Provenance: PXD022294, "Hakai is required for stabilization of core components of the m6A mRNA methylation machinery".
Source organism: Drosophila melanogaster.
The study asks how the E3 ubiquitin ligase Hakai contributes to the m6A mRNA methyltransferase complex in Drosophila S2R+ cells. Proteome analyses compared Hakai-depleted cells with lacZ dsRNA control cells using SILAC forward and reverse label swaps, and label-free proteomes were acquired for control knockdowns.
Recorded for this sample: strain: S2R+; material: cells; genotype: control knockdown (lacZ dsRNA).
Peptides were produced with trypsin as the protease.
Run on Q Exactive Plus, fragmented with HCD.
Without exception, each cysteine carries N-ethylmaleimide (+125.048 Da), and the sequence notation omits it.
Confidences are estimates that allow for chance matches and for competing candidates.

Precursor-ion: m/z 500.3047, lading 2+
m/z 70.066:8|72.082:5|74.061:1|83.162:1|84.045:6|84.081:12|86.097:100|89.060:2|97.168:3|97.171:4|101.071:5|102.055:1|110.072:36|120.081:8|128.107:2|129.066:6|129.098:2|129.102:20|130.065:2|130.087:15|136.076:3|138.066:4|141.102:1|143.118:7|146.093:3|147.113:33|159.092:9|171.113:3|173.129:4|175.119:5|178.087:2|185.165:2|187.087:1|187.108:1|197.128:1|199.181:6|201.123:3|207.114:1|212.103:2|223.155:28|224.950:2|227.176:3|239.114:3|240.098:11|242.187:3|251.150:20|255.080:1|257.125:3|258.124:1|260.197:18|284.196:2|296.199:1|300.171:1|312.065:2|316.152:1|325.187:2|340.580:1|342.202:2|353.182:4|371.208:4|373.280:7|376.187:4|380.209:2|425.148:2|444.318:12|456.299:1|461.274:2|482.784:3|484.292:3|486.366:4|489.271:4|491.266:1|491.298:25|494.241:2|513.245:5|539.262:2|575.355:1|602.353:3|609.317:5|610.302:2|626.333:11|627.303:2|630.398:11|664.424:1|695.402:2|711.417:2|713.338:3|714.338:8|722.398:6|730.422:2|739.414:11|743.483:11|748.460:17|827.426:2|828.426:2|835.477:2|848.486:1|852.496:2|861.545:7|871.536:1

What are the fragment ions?
84.045 immonium Q-NH3; 84.081 immonium K-NH3; 86.097 immonium L/I; 101.071 a1; 129.102 y1-H2O; 130.087 y1-NH3; 147.113 y1; 159.092 immonium W; 199.181 internal LL-CO; 227.176 internal LL; 239.114 b2-H2O; 240.098 b2-NH3; 242.187 y2-H2O; 257.125 b2; 258.124 internal WA; 260.197 y2; 300.171 internal LW; 353.182 b3-NH3; 371.208 internal LWA; 373.280 y3; 444.318 y4; 484.292 internal LWAL; 491.298 parent-H2O(2+); 539.262 b4-NH3; 609.317 b5-H2O; 610.302 b5-NH3; 630.398 y5; 722.398 b6-H2O; 743.483 y6; 835.477 b7-H2O; 871.536 y7

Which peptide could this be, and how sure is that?
QQLWALLK
Chance of being right: 99%
Further peaks fit a co-eluting peptide: HIFDLLLK, 2+, precursor 499.80. Ions: 251.150 b2; 486.366 y4; 513.245 b4; 626.333 b5; 739.414 b6; 748.460 y6; 852.496 b7; 861.545 y7